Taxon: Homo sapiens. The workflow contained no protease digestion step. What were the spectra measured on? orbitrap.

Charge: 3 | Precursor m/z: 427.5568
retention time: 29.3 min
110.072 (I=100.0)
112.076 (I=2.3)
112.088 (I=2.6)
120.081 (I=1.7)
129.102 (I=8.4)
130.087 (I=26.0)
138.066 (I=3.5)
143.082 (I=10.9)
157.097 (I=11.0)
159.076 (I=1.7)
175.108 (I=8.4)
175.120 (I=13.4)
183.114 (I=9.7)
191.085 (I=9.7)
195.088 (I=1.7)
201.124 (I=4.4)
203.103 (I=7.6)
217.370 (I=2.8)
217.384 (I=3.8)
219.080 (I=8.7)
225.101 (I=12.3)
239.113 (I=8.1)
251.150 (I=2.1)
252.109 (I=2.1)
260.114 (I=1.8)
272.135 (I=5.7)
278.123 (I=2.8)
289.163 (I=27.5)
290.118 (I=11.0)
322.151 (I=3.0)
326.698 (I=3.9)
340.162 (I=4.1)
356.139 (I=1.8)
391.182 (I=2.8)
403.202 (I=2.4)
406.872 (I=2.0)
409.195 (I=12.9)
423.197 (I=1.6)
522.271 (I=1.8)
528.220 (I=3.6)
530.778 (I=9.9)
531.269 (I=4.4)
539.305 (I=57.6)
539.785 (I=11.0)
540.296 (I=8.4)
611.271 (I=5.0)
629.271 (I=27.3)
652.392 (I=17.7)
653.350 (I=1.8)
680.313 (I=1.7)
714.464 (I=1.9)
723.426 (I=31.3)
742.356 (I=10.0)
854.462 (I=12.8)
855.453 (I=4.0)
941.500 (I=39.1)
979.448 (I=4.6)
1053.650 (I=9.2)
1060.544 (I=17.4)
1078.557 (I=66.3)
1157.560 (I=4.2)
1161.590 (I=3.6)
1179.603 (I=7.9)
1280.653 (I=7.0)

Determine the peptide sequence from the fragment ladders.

With m/z 427.5568 and charge 3+, the precursor has a neutral mass of 1279.649 Da.

y series | from C-terminus | start H2O + H+ (19.018):
y1 175.120: +156.102 = R
y2 289.163: +114.043 = N
y4 539.305: +250.142 = a gap that could be H + L/I
y5 652.392: +113.087 = L/I
y6 723.426: +71.034 = A
y7 854.462: +131.036 = M
y8 941.500: +87.038 = S
y9 1078.557: +137.057 = H
y10 1179.603: +101.046 = T
The whole peptide (MH+) lies 101.05 above the last y ion, matching T

We read the b series from the N-terminus, starting from a proton (1.007):
b2 203.103: +202.096 = a gap that could be A + M, or C + V, or T + T
b3 340.162: +137.059 = H
b? 629.271: +289.109 = unidentified residues
b? 742.356: +113.085 = L/I

Sequence with mass gaps: TTHSMAL[250.142]NR. Each L may be isoleucine.

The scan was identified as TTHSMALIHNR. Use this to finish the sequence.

250.142 = IH (calculated 250.143)
Its calculated mass is 1279.646 Da, and the precursor gives 1279.649.

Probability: 0.99
Identified fragments:
* 110.07 = Imm-H
* 112.09 = Imm-R-NH3
* 175.11 = a2
* 175.12 = y1
* 191.09 = internal SM-CO
* 203.10 = b2
* 219.08 = internal SM
* 239.11 = internal TH
* 251.15 = internal IH
* 252.11 = internal HN
* 272.14 = y2-NH3
* 289.16 = y2
* 290.12 = internal SMA
* 322.15 = b3-H2O
* 326.70 = y5++
* 340.16 = b3
* 356.14 = internal HSM
* 403.20 = internal SMAL
* 409.20 = y3-NH3
* 530.78 = y9-H2O++
* 531.27 = y9-NH3++
* 539.31 = y4
* 539.79 = y9++
* 629.27 = b6
* 652.39 = y5
* 723.43 = y6
* 742.36 = b7
* 854.46 = y7
* 941.50 = y8
* 1060.54 = y9-H2O
* 1078.56 = y9
* 1161.59 = y10-H2O
* 1179.60 = y10
* 1280.65 = parent